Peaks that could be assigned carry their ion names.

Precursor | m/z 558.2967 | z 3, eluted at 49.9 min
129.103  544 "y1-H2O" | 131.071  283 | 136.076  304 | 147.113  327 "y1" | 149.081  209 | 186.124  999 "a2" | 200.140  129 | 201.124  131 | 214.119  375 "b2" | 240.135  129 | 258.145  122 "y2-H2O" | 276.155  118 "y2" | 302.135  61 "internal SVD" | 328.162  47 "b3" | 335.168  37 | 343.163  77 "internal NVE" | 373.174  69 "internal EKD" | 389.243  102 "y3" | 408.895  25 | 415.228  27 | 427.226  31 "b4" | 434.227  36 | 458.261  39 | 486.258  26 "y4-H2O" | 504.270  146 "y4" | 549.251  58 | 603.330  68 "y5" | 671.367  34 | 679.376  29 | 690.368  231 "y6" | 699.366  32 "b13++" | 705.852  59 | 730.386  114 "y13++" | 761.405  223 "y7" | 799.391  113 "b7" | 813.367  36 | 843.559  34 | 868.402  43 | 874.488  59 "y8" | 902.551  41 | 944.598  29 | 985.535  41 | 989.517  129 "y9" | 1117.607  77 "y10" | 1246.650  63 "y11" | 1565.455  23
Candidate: NVNVEKDIASVDIEK, probability 99%
Chemical formula: C71H121N19O27 | Theoretical neutral mass: 1671.8679 Da | Precursor mass error: +0.2 ppm | Matched intensity: 70% | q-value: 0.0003 | Protein: Chromatin remodeling protein (PF3D7_1104200, Q8IIW0) | Species: Plasmodium falciparum

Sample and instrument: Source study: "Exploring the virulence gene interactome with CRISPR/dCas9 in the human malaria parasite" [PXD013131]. Species sampled: Plasmodium falciparum 3D7. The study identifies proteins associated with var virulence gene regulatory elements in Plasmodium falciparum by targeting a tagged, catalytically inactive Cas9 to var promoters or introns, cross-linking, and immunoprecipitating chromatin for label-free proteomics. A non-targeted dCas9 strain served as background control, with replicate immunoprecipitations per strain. Sample details: strain: 3D7. Enzyme used for proteolysis: trypsin. Mass spectrometer: Q Exactive HF-X. Fragmentation method: HCD.